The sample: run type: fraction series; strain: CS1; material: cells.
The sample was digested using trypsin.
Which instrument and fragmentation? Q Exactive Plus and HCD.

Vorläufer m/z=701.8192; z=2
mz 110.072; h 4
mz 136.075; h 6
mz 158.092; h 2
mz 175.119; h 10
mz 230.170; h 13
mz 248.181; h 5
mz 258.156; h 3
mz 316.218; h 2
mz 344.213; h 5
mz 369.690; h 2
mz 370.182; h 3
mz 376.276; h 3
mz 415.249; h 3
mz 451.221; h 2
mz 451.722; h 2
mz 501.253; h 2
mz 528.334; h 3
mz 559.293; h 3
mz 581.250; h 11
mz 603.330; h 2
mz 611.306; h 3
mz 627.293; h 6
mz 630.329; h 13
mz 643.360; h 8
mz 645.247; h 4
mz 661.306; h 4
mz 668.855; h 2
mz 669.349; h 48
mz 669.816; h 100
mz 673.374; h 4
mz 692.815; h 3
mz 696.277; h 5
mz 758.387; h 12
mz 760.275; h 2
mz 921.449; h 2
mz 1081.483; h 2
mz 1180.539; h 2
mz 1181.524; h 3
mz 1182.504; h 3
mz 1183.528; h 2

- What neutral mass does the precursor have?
  1401.624 Da; that is (m/z − 1.00728) times 2.

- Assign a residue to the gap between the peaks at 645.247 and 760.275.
  For a gap of 115.028, the match is aspartate (D), with residue mass 115.027.

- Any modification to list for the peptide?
  Yes, this peptide carries a TMT 6/10/11-plex tag on the N-terminus, carbamidomethylation on C7 and oxidation on M8.

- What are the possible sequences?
  [TMT6plex]-NAIDDYC[Carbamidomethyl]M[Oxidation]R
P(correct): 0.99

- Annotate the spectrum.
  136.075 Imm-Y
158.092 y1-NH3
175.119 y1
230.170 whole tag
258.156 y2-CH4SO
316.218 a1
344.213 b1
415.249 b2
528.334 b3
581.250 y4-CH4SO
643.360 b4
645.247 y4
669.816 parent-CH4SO++
692.815 parent-H2O++
696.277 y5-CH4SO
758.387 b5
760.275 y5
921.449 b6
1081.483 b7